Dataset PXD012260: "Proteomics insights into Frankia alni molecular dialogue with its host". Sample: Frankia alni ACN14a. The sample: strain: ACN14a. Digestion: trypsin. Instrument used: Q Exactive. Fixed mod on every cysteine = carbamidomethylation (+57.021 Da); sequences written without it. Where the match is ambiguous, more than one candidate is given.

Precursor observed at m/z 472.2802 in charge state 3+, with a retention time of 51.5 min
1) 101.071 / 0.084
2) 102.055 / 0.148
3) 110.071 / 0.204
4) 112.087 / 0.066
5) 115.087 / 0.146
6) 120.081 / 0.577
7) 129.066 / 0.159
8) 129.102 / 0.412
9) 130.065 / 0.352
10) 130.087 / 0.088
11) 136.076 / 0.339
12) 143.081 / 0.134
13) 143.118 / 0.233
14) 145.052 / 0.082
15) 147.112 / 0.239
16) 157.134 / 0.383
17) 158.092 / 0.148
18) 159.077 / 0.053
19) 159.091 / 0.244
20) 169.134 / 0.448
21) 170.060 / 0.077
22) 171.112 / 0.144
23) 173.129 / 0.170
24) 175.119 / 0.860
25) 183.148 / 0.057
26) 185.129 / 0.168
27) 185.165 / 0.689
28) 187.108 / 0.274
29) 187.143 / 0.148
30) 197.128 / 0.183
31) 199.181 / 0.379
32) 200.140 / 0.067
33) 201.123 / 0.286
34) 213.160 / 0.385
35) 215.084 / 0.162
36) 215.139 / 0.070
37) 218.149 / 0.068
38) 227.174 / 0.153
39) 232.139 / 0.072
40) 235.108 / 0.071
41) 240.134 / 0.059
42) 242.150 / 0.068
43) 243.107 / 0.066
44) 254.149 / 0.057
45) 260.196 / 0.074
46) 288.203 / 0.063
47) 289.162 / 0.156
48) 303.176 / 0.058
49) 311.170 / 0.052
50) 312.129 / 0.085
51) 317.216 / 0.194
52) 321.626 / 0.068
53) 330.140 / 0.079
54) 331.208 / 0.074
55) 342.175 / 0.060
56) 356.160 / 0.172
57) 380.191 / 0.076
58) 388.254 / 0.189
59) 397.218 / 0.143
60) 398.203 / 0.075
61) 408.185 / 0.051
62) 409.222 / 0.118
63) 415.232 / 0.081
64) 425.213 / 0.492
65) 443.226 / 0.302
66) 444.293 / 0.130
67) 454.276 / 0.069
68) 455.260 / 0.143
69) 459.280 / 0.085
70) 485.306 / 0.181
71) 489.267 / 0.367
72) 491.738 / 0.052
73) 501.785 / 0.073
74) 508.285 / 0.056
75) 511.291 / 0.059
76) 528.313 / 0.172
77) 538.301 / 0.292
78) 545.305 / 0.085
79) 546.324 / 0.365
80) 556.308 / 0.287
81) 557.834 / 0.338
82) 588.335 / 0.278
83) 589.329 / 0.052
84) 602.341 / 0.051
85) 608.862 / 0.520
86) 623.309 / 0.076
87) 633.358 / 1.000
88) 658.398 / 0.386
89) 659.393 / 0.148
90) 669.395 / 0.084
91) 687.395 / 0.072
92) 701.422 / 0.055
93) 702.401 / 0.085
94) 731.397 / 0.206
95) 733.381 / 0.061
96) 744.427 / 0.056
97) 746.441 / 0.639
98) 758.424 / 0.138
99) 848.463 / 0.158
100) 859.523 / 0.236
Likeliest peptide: AGGGSIIIISSAAGLK (99%)
Formula: C62H111N17O20
Intensity explained: 31%
Cleavages seen: 12 of 15
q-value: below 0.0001
Taxon: Frankia alni
Neutral mass: 1413.819 Da
Order not shown by the fragments: A1-G2, S11-A12
Annotation:
147.112 y1
260.196 y2
317.216 y3
388.254 y4
546.324 y6
633.358 y7
746.441 y8
859.523 y9
129.066 b2
243.107 b4
330.140 b5
443.226 b6
556.308 b7
669.395 b8
129.102 y1-H2O
130.087 y1-NH3
528.313 y6-H2O
312.129 b5-H2O
425.213 b6-H2O
538.301 b7-H2O
101.071 a2
158.092 a3
415.232 a6
242.150 internal-AGL